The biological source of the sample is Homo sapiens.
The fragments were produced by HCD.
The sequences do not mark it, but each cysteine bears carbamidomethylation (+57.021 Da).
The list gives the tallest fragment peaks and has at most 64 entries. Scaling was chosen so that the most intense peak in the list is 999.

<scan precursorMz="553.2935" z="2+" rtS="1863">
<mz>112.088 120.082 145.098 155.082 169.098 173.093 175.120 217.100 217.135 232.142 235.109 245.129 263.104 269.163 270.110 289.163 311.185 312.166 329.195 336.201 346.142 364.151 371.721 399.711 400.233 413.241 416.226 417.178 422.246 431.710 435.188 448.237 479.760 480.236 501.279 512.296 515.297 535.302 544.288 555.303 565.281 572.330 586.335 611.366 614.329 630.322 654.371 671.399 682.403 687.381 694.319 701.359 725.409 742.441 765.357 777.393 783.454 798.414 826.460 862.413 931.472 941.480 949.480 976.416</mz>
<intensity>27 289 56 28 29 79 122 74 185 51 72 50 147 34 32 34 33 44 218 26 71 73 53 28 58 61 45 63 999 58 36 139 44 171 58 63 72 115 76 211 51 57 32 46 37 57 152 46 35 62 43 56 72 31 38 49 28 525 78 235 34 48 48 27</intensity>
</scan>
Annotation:
y8^2 422.25
imm. F 120.08
y3 329.20
y5-17 555.30
y6-17 654.37
b2 263.10
y1 175.12
internal-TA 173.09
y8-17 826.46
p-18^2 544.29
b3 364.15
a2 235.11
y7-17 725.41
b3-18 346.14
b4-18 417.18
y8-18^2 413.24
y5 572.33
internal-TA-28 145.10
y7^2 371.72
y2 232.14
b7 777.39
y9-17 941.48
y6 671.40
y9^2 479.76
y3-17 312.17
b4 435.19
b9 931.47
y3-18 311.19
y7 742.44
internal-PG 155.08
imm. R-17 112.09
y6^2 336.20
Sequence: FDTAVSRPGR [almost certain, 99%]
PTMs: none
Share of listed intensity explained: 57%
From protein: HLA class I histocompatibility antigen, C alpha chain (HLA-C, P10321)
Residues: 32-41
Taxon: Homo sapiens
Observed mass: 1104.572 Da
Residues whose order the peaks leave open: S6-R7
Further peaks fit a co-eluting peptide: FPPAEGVSM[Oxidation]R [z=2] - b2 245.13, y5 565.28, y6 694.32, y7 765.36, y8 862.41